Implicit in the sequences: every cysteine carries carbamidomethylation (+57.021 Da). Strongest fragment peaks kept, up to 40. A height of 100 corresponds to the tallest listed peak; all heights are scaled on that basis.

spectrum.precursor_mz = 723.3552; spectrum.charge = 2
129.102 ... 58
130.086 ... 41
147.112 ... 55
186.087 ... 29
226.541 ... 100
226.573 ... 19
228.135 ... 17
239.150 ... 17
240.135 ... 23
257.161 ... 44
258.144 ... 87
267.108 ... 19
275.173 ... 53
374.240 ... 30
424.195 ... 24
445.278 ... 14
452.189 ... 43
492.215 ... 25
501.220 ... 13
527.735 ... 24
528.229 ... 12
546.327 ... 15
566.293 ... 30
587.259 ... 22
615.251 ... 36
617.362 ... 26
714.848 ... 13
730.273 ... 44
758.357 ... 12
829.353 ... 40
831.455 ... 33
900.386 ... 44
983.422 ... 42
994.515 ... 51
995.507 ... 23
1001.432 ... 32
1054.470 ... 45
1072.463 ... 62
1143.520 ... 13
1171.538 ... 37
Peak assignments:
* 147.112 = y1
* 275.173 = y2
* 374.240 = y3
* 445.278 = y4
* 546.327 = y5
* 617.362 = y6
* 831.455 = y8
* 994.515 = y9
* 566.293 = y10++
* 186.087 = b2
* 452.189 = b4
* 615.251 = b5
* 730.273 = b6
* 829.353 = b7
* 900.386 = b8
* 1001.432 = b9
* 501.220 = b9++
* 1072.463 = b10
* 1171.538 = b11
* 129.102 = y1-H2O
* 130.086 = y1-NH3
* 257.161 = y2-H2O
* 258.144 = y2-NH3
* 983.422 = b9-H2O
* 492.215 = b9-H2O++
* 1054.470 = b10-H2O
* 527.735 = b10-H2O++
* 528.229 = b10-NH3++
* 424.195 = a4
* 587.259 = a5
* 714.848 = parent-NH3++
* 228.135 = int. VQ
* 267.108 = int. EH
Assignment: GQEHYDVATAVQK
Confidence: near certain, 99%
Mods: none
Mass error: +0.8 ppm
Explained intensity: 85%
Cleavage: one end was not made by the enzyme
Stretches of unproven order: G1-Q2

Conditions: The sample was sourced from Fomitopsis pinicola. Digestion: trypsin. MS instrument: Orbitrap Exploris 480.